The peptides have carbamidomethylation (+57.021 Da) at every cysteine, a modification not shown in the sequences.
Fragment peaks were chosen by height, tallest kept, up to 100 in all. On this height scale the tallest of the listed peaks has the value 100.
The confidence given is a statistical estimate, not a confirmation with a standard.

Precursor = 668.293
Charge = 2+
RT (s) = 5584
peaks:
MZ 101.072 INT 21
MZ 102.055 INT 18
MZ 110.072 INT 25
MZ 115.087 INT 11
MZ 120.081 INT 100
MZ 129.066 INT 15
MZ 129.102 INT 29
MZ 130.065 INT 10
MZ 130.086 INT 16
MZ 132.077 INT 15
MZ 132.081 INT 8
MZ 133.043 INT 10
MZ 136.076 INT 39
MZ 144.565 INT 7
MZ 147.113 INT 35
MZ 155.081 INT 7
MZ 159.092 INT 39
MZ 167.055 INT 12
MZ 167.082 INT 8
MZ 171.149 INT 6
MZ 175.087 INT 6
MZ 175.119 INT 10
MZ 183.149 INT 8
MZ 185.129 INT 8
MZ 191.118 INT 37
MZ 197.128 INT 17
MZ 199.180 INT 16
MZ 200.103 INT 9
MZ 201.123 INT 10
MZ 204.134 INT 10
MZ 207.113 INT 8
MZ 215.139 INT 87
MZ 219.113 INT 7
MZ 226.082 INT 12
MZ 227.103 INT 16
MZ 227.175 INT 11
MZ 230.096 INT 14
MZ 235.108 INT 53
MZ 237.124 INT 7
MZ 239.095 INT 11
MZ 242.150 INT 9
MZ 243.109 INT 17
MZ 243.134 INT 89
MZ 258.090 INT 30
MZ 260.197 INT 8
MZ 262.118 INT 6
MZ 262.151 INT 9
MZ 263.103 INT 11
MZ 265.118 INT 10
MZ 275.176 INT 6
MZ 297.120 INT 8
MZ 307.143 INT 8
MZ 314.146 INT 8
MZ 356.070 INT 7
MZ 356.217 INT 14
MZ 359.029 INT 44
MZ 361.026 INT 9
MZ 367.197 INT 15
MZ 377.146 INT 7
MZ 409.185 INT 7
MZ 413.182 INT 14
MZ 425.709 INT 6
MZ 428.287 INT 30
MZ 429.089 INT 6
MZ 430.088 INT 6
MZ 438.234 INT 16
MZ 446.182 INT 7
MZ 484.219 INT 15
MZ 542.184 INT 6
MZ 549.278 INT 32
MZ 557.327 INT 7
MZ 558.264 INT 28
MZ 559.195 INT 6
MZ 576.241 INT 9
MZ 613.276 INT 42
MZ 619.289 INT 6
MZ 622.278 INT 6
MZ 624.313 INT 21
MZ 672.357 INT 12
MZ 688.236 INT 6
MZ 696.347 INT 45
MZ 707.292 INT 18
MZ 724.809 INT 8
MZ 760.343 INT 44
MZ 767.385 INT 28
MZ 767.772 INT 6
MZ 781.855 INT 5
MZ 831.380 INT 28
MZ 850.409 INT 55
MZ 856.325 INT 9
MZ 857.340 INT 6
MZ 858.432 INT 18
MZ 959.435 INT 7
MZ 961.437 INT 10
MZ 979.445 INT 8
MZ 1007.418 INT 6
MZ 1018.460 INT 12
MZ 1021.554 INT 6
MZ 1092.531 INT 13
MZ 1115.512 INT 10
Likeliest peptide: DFNQAFGFM[Oxidation]SR - near certain, 99%
Theoretical neutral mass: 1334.5714 Da
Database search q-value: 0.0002
Source protein: Pterin-4-alpha-carbinolamine dehydratase (pcbd1, A0A8C4E9V4)
Protein positions: 42-52
Measured neutral mass: 1334.571 Da
Peak labels:
y1+: 175.12
y2+: 262.15
y3+: 409.19
y5+: 613.28
y5++: 307.14
y6+: 760.34
y7+: 831.38
y8+: 959.44
b2+: 263.10
b3+: 377.15
b5+: 576.24
y5-CH4SO+: 549.28
y6-CH4SO+: 696.35
y7-CH4SO+: 767.39
a2+: 235.11
immonium Q: 101.07
immonium F: 120.08
Probably co-isolated: AFPCWDEPAIK [z=2] - y1+ 147.11, b2+ 219.11, y2+ 260.20, y4+ 428.29, y5+ 557.33, y6+ 672.36, y7+ 858.43, y8+ 1018.46, y9+ 1115.51

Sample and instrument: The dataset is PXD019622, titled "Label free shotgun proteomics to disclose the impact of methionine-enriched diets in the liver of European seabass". Organism(s): Dicentrarchus labrax. Experimental condition: material: liver; time: 85 days of feeding. The proteins underwent trypsin digestion. Measurements were performed with Q Exactive as the instrument.